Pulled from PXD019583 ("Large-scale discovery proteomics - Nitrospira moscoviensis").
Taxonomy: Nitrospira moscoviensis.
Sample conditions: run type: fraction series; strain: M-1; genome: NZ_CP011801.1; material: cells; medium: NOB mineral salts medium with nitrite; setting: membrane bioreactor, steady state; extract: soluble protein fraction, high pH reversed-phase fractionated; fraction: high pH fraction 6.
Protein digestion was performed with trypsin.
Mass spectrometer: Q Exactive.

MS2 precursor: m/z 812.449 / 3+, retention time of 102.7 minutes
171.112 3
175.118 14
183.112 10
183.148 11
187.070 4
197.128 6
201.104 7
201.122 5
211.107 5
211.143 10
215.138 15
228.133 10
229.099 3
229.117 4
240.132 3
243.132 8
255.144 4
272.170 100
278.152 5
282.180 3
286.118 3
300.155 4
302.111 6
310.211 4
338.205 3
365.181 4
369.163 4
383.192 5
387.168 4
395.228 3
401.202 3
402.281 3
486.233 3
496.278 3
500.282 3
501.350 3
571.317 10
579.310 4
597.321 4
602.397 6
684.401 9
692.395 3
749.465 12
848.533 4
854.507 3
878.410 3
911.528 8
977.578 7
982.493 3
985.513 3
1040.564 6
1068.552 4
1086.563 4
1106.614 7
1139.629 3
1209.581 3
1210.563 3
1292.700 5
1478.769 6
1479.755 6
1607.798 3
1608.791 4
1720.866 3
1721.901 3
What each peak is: 171.112 [int(GL)], 175.118 [y1], 183.148 [int(PI-CO)], 187.070 [b2], 197.128 [int(LT-H2O)], 201.122 [int(VE-CO)], 211.107 [int(VE-H2O)], 211.143 [int(PI)], 215.138 [int(LT)], 228.133 [int(GGL)], 229.117 [int(VE)], 243.132 [int(LE)], 255.144 [y2-NH3], 272.170 [y2], 300.155 [b3], 310.211 [int(PIV)], 383.192 [b4-H2O], 401.202 [b4], 496.278 [b5-H2O], 500.282 [y4], 571.317 [y5], 597.321 [b6-H2O], 684.401 [y6], 854.507 [y8], 911.528 [y9], 985.513 [b9], 1040.564 [y10], 1068.552 [b10-H2O], 1086.563 [b10], 1139.629 [y11]
Hits: {"EGLTLTLEQTPIVEGGLIALDPR": "near certain"}
Modified residues: none
Backbone bonds with an ion: 14 of 22
Protein match: Penicillin-binding protein 1A (mrcA, A0A0K2GID9)
Position in protein: 433-455
Taxon: Nitrospira moscoviensis
Observed mass: 2434.325 Da
Order taken from the database: E1-G2, L5-Q9, P11-I12, G16-L17, L20-D21